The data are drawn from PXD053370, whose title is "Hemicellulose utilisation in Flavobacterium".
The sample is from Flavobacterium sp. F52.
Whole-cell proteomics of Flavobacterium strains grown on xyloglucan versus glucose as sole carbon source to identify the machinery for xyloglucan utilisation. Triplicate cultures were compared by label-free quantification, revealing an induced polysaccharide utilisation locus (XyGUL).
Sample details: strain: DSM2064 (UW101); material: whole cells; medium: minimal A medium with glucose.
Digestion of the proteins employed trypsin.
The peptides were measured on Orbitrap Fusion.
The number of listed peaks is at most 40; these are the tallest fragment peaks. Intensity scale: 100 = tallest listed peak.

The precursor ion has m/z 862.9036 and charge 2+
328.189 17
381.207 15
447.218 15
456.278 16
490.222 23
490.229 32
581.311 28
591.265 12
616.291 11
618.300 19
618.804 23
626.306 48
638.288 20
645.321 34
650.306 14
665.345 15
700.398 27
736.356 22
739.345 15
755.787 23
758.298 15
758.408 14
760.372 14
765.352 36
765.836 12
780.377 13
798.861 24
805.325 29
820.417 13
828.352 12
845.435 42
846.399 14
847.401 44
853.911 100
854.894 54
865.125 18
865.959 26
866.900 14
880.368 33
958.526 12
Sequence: KTESFGDN(+0.98)SLTYSFK
Reliability: 95%
Not ruled out: n/a
Modifications: deamidation on N8; Chemical formula: C77H113N17O28; Calculated mass: 1723.7941 Da; Protein match: Chromosome segregation protein SMC (BB050_03019, A0AAC9D1Y3); Residues: 233-247; Order not fixed by the main ion series: T2-G6, S13-K15
Explained peaks: y(3) = 381.21, y(5) = 645.32, y(6) = 758.41, y(7) = 845.44, y(14)^2 = 798.86, b(6) = 650.31, b(7) = 765.35, b(8) = 880.37, b(11)^2 = 591.27, precursor-H2O^2 = 853.91